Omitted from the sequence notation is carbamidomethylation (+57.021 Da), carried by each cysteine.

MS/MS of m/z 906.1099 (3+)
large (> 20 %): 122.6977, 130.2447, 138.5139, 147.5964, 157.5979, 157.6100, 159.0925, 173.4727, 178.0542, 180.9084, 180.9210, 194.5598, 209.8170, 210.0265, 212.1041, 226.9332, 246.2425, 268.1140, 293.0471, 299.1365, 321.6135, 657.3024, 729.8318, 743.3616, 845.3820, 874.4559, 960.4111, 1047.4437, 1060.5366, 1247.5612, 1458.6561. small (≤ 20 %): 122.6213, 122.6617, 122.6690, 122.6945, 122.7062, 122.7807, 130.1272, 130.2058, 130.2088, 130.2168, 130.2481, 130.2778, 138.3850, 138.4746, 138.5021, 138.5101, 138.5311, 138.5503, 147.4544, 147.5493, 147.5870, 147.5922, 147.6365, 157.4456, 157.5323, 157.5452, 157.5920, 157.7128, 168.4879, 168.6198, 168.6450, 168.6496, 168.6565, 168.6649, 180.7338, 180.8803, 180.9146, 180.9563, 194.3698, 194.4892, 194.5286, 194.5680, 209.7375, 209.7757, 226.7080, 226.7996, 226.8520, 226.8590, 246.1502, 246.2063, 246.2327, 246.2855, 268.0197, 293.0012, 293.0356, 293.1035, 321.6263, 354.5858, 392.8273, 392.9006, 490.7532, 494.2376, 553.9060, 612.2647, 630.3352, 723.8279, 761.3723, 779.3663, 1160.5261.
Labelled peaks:
  494.24 y4
  657.30 y5
  845.38 y7
  960.41 y8
  1047.44 y9
  1160.53 y10
  1247.56 y11
  1458.66 y13
  729.83 y13²⁺
  779.37 y14²⁺
  761.37 b8
  874.46 b9
  1060.54 b10
  743.36 b8-H2O
  299.14 PNS internal
  159.09 imm(W)
Top hit: ISSTDGSLIWVVPNSLSDSTYGFRD, probability 0.99
PTMs: none; Calculated monoisotopic mass: 2715.3028 Da; Cleavages seen: 12 of 24; Protein match: S-layer protein (KsCSTR_09970, A0A6G7GLF5); Organism: Kuenenia stuttgartiensis; Measured neutral mass: 2715.308 Da; Cleavage: one end was not made by the enzyme

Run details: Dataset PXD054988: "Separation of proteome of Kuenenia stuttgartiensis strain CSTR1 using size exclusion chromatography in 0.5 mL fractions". Origin (species): Candidatus Kuenenia stuttgartensis. Recorded for this sample: run type: fraction series; strain: CSTR1; material: cell extract; extract: size exclusion fraction F4 (0.5 mL); fraction: F4. The protease used was trypsin. The mass spectrometer used was Orbitrap Fusion, with HCD as the fragmentation method.